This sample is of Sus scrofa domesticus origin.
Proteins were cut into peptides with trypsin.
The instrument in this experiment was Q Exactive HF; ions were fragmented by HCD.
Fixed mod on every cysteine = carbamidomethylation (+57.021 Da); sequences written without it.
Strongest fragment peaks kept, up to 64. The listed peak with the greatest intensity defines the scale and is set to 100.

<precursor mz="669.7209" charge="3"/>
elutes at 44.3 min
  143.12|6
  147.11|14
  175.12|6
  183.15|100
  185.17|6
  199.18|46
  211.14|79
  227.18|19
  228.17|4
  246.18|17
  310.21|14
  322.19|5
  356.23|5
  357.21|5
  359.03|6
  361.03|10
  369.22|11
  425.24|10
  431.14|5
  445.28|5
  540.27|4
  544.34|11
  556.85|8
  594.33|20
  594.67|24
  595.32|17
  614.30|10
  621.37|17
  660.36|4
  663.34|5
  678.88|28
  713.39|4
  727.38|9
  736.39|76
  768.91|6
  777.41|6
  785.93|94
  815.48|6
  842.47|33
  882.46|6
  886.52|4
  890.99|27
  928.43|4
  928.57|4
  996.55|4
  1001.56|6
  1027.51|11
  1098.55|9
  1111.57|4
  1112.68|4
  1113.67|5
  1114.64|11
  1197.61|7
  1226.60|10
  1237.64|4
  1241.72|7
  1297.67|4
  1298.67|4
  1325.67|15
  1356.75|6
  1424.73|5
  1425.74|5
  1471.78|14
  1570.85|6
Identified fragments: 183.15 internal LP-CO, 785.93 y14^2, 211.14 internal LP, 736.39 y13^2, 199.18 a2, 842.47 y15^2, 678.88 y12^2, 890.99 y16^2, 594.67 y16^3 13C, 594.33 y16^3, 227.18 b2, 621.37 y11^2, 246.18 y2, 147.11 y1, 310.21 internal PLV, 1471.78 y13, 544.34 y5, 425.24 internal PLVN[Deamidated], 727.38 y13-H2O^2, 556.85 y10^2, 1241.72 y11, 815.48 y7, 777.41 y14-NH3^2, 1570.85 y14, 1356.75 y12, 445.28 y4, 357.21 y3-NH3, 356.23 y3-H2O, 431.14 internal N[Deamidated]DEA, 928.57 y8, 1112.68 y10, 228.17 y2-H2O
Top hit: LLPLVN[Deamidated]DEALIRDVAQVK (99%)
Monoisotopic mass: 2006.1412 Da | Backbone bonds with an ion: 13 of 17 | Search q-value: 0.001